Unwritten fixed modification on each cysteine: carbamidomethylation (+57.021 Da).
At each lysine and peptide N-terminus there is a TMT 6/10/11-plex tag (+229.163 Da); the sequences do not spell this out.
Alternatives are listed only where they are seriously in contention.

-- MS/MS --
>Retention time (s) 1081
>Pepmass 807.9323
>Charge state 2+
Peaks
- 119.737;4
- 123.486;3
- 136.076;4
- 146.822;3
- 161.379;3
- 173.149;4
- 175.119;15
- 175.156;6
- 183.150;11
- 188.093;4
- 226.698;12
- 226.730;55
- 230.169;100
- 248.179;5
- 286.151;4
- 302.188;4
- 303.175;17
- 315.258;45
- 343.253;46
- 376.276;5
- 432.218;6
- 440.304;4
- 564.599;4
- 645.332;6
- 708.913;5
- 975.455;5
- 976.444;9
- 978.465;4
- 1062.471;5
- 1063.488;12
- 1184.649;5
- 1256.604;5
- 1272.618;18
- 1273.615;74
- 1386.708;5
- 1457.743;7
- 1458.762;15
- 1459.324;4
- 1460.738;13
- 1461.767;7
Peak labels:
y1: 175.119
y2: 303.175
y3: 432.218
y10: 975.455
y11: 1062.471
y13: 1272.618
b1: 343.253
b2: 440.304
y2-NH3: 286.151
a1: 315.258
whole tag: 230.169
Best match: LPISGGGSGVEEQR
Reliability: 0.99
Modifications: only the fixed ones | Share of listed intensity explained: 47% | Bonds covered: 7 of 13 | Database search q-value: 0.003 | Observed mass: 1613.850 Da | Order not fixed by the main ion series: G5-E11

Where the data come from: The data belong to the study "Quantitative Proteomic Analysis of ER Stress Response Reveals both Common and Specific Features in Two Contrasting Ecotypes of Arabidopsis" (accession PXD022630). The sample analysed here came from Arabidopsis thaliana. Sample conditions: material: whole seedlings. Proteins were subjected to digestion with trypsin. Fragmentation by HCD; spectra measured on Q Exactive.